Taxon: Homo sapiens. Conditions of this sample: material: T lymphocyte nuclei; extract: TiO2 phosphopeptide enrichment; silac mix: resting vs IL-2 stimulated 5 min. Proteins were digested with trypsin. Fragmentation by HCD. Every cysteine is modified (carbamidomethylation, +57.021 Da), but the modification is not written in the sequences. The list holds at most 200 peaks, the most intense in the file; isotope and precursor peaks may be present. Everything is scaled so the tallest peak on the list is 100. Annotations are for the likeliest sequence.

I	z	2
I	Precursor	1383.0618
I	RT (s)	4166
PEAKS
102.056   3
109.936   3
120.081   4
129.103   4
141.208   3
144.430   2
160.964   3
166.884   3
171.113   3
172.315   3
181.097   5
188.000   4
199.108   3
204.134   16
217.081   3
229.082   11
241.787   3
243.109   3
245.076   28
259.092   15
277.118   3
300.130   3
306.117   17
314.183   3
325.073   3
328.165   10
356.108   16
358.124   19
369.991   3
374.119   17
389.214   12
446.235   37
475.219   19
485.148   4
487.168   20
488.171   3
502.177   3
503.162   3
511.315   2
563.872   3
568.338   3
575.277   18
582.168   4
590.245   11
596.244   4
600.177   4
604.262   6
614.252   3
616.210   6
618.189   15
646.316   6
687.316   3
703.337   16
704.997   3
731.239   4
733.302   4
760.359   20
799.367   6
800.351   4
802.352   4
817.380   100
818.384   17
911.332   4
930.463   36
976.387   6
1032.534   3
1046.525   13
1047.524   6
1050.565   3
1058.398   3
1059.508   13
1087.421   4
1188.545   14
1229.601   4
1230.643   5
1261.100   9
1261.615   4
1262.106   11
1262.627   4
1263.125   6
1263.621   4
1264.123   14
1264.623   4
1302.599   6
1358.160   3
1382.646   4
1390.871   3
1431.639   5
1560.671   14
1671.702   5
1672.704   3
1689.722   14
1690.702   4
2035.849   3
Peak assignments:
ion	m/z
y(2)	204.134
y(4)	389.214
y(5)	446.235
y(6)	575.277
y(7)	646.316
y(8)	703.337
y(9)	760.359
y(10)	817.380
y(11)	930.463
y(12)	1059.508
y(13)	1188.545
y(14)	1302.599
y(15)	1431.639
y(16)	1560.671
y(17)	1689.722
b(2)	229.082
b(3)	358.124
b(4)	487.168
b(5)	616.210
b(6)	731.239
y(1)-H2O	129.103
y(3)-H2O	314.183
y(10)-H2O	799.367
y(10)-NH3	800.351
y(17)-H2O	1671.702
b(8)-H2O	911.332
b(9)-H2O	1058.398
internal IG	171.113
internal PT-H2O	181.097
internal PT	199.108
internal DE-CO	217.081
internal GGQ	243.109
internal DE	245.076
internal EE	259.092
internal FE	277.118
internal GGQG	300.130
internal DEE-H2O	356.108
internal DEE	374.119
internal PTFE	475.219
internal EEEN	502.177
internal DEEE	503.162
internal PTFEE	604.262
internal PTFEEE	733.302
immonium E	102.056
immonium F	120.081
b(4) M+1	488.171
y(10) M+1	818.384
y(17)-H2O M+1	1672.704
Putative IDs:
* (ac)-ADEEEDPTFEEENEEIGGGAEGGQGK (confidence 0.99)
Elemental formula: C112H165N29O53 | Mass error: -0.6 ppm | Cleavages seen: 20 of 25 | Protein match: Transcription initiation factor TFIID subunit 13 (TAF13, Q15543) | Location: 2-27 | Taxon: Homo sapiens | Observed mass: 2764.109 Da | Residues the ladder does not order: A1-D2, P7-F9, G23-Q24, G25-K26